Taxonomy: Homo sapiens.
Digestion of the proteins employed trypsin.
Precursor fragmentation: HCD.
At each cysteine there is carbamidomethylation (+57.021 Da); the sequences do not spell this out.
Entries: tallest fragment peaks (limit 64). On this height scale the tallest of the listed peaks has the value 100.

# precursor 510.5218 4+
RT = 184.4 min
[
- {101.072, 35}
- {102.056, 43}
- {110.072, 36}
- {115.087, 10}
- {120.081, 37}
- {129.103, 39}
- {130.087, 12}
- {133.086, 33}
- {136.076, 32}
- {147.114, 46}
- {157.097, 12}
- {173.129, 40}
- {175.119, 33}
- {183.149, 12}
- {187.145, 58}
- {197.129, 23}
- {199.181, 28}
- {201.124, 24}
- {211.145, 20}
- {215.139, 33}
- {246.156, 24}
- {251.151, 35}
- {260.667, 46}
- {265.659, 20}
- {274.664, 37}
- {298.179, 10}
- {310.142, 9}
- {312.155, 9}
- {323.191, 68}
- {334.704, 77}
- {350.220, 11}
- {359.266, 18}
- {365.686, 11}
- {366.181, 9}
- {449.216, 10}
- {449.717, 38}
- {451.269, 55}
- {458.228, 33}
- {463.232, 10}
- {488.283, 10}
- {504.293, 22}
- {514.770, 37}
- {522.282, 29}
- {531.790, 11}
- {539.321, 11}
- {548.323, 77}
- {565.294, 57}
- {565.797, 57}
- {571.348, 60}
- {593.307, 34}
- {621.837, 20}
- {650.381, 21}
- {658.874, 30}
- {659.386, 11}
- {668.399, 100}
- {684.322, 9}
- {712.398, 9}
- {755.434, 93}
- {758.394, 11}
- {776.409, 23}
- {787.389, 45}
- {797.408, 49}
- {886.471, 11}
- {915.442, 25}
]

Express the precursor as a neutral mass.
2038.058 Da [(m/z − 1.00728) × 4].

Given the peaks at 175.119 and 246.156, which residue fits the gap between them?
Delta = 71.037; match: alanine (A) (residue mass 71.037).

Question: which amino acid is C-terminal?
Arginine (R).

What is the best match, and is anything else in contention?
1. IPLSQEEITLQGHAFEAR - 99%

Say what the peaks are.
{"y10++ iso1": 565.797, "y10++": 565.294, "b7": 797.408, "y7": 787.389, "immonium E": 102.056, "y8-NH3++": 449.717, "y9++": 514.770, "immonium F": 120.081, "immonium H": 110.072, "immonium Q": 101.072, "y5": 593.307, "y8++": 458.228, "y1": 175.119, "y8": 915.442, "y2": 246.156, "y11++": 621.837, "b2": 211.145, "a2": 183.149, "b5": 539.321, "y6++": 365.686, "internal PLS": 298.179, "internal PLSQEE": 684.322}

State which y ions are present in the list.
y1, y2, y5, y6, y7, y8, y9, y10 and y11.

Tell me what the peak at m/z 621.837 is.
The signal at m/z 621.837 corresponds to y11++, namely the last 11 residues (ITLQGHAFEAR), charge 2+.

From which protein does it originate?
Methylcrotonoyl-CoA carboxylase subunit alpha, mitochondrial (MCCC1, Q96RQ3), residues 368 to 385.

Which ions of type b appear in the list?
b2, b5 and b7.